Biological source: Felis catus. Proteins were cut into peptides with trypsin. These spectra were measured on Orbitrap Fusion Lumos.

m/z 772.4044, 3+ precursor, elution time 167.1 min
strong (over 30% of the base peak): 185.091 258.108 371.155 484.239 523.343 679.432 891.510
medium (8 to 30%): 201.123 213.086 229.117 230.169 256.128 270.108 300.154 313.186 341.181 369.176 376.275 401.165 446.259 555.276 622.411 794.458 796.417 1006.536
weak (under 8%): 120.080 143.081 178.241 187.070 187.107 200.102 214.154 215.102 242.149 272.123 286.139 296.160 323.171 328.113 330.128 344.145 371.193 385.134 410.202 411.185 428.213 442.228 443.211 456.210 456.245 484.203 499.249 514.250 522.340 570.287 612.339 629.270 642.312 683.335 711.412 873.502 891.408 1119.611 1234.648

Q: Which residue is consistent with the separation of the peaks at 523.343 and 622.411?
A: The gap equals 99.068 and corresponds to valine (V), which has a residue mass of 99.068.

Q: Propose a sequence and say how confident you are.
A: [Acetyl]-AAADLAQIADVDIDPDGVFK[TMT6plex]
Probability correct: 99%

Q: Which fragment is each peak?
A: 120.080 (Imm-F) | 143.081 (internal AA) | 185.091 (b2) | 187.070 (internal AD) | 187.107 (internal DV-CO) | 200.102 (internal AQ) | 201.123 (internal DL-CO) | 213.086 (internal DP) | 214.154 (internal QI-CO) | 215.102 (internal DV) | 229.117 (internal DL) | 230.169 (cleaved tag) | 242.149 (internal QI) | 256.128 (b3) | 258.108 (internal AAD) | 270.108 (internal PDG) | 272.123 (internal DGV) | 286.139 (internal ADV) | 300.154 (internal ADL) | 313.186 (internal LAQ) | 328.113 (internal DPD) | 330.128 (internal DVD) | 344.145 (internal DID) | 369.176 (internal PDGV) | 371.155 (b4) | 371.193 (internal AADL) | 376.275 (y1) | 385.134 (internal DPDG) | 401.165 (internal ADVD) | 428.213 (internal DLAQ) | 443.211 (internal DVDI) | 446.259 (y6++) | 456.245 (a5) | 484.239 (b5) | 523.343 (y2) | 555.276 (b6) | 622.411 (y3) | 679.432 (y4) | 683.335 (b7) | 794.458 (y5) | 796.417 (b8) | 873.502 (y6-H2O) | 891.510 (y6) | 1006.536 (y7) | 1234.648 (y9)

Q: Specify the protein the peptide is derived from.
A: 14 kDa phosphohistidine phosphatase (PHPT1, A0ABI8AJE9), residues 2 to 21.

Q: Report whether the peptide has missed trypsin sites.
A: No missed sites.

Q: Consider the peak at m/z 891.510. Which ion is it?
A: m/z 891.510: y6, the last 6 residues (PDGVFK), charge 1+.